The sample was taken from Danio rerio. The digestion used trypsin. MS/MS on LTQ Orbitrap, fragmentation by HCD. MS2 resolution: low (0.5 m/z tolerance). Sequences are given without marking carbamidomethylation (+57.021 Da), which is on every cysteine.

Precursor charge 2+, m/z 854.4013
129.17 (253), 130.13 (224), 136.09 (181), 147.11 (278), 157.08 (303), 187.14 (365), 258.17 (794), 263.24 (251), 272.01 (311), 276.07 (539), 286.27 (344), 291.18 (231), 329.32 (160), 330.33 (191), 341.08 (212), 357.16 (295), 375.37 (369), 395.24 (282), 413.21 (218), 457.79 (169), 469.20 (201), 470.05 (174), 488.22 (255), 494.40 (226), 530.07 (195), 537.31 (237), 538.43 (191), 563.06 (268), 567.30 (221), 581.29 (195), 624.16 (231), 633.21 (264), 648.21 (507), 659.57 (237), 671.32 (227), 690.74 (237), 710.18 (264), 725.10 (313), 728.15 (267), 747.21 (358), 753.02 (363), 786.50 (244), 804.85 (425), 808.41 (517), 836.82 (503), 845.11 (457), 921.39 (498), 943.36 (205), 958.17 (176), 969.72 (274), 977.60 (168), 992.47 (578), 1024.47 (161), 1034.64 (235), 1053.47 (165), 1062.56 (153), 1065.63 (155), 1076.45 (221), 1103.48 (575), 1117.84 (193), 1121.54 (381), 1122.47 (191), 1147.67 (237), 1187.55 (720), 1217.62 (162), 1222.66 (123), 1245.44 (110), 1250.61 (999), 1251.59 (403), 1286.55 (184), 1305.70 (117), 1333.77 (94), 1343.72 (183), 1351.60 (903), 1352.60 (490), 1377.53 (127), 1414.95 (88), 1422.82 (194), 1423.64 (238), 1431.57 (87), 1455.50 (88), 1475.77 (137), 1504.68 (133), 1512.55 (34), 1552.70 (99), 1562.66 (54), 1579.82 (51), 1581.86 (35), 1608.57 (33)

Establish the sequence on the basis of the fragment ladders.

The 2+ precursor at m/z 854.4013 corresponds to a neutral mass of 1706.788 Da.

y series | from C-terminus | start H2O + H+ (19.018):
y1 147.11: +128.09 = K/Q
y2 276.07: +128.96 = E
y3 375.37: +99.30 = V
y4 488.22: +112.85 = L/I
y5 648.21: +159.99 = C(+57.02)
y6 808.41: +160.20 = C(+57.02)
y7 921.39: +112.98 = L/I
y8 992.47: +71.08 = A
y9 1121.54: +129.07 = maybe E
y10 1250.61: +129.07 = E
y11 1351.60: +100.99 = T
y? 1608.57: +256.97 = tentatively A + W, or C(+57.02) + P, or E + K/Q, or R + T, order unknown
From the last y ion to the whole peptide (MH+): 99.23 = V

b ions read from the N-terminal end; the starting point is a proton (1.007):
b? 157.08: +156.07 = tentatively R, or G + V, order unknown
b? 286.27: +129.19 = E
b? 357.16: +70.89 = A

The complement of y 1608.57 lies 56.85 from b 157.08: G

Result: VGEATE{129.07}ALCCLVE(K/Q), incomplete where a mass is shown. I and L are not distinguished.

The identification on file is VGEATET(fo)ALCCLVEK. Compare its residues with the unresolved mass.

129.07 Da is T(fo), whose residues add up to 129.043.
Total: 1706.786 Da calculated, 1706.788 Da from the precursor.

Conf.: strong
Also possible: VGEAT(fo)ETALCCLVEK (very weak)
Fragment annotation (top candidate):
1250.61	y10
1351.60	y11
258.17	a3
992.47	y8
276.07	y2
808.41	y6
648.21	y5
921.39	y7
1352.60	y11+i
845.11	precursor-H2O^2
804.85	y14^2
1251.59	y10+i
1121.54	y9
375.37	y3
286.27	b3
157.08	b2
357.16	b4
147.11	y1
488.22	y4
129.17	a2 or y1-H2O
1122.47	y9+i
1608.57	y14